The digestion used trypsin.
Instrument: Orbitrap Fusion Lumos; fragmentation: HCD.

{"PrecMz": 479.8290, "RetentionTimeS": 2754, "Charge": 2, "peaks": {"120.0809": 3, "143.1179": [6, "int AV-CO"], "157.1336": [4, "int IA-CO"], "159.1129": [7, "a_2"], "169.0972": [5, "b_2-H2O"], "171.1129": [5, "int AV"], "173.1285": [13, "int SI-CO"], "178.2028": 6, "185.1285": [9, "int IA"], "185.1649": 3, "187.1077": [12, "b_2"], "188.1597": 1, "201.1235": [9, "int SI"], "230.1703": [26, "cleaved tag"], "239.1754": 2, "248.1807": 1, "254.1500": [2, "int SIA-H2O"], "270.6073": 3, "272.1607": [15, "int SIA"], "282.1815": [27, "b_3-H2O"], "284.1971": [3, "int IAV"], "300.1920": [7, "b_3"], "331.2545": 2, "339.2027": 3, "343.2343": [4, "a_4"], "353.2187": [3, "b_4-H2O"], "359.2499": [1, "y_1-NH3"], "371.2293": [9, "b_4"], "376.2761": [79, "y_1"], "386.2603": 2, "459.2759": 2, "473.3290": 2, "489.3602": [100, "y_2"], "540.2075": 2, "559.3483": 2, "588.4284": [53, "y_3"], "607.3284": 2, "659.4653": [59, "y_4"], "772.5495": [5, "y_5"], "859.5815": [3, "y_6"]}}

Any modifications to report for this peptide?
Yes, this peptide has a TMT 6/10/11-plex tag on K7.

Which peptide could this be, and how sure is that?
VSIAVIK(+229.16)
Estimated confidence: very high, 99%
Also possible: none found

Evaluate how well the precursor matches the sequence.
The m/z should be 479.8286 in theory, so the error is +0.9 ppm.

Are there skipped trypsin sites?
The peptide contains none.

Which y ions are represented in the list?
y1, y2, y3, y4, y5 and y6.

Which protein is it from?
Dual specificity mitogen-activated protein kinase kinase 1 (Map2k1, P31938), residues 169 to 175.